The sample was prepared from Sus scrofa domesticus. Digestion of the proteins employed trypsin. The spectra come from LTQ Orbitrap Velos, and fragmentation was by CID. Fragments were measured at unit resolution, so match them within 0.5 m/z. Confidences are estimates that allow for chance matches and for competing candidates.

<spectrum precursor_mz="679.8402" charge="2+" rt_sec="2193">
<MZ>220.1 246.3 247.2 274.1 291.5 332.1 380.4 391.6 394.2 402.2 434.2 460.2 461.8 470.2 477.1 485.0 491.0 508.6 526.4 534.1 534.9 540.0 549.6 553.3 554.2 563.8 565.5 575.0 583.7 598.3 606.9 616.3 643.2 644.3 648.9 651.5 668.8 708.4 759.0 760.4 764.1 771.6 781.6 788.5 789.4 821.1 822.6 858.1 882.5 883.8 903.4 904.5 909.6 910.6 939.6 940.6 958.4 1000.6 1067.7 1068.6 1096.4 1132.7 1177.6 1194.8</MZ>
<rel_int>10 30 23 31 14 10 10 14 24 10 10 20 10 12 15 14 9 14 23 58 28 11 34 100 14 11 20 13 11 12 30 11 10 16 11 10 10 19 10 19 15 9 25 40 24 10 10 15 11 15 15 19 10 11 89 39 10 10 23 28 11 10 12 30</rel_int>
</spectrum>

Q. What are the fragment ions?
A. 246.3 (y2); 274.1 (b2-H2O); 391.6 (y6 2+); 402.2 (b3-H2O); 460.2 (b4-NH3); 553.3 (y4); 554.2 (y4 iso1); 606.9 (b10 2+ or y10-H2O 2+); 781.6 (y6); 788.5 (b7-H2O); 882.5 (y7); 939.6 (y8); 940.6 (y8 iso1); 1067.7 (y9)

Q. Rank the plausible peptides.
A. QYKGTLDC[Carbamidomethyl]FVK, near certain, 99%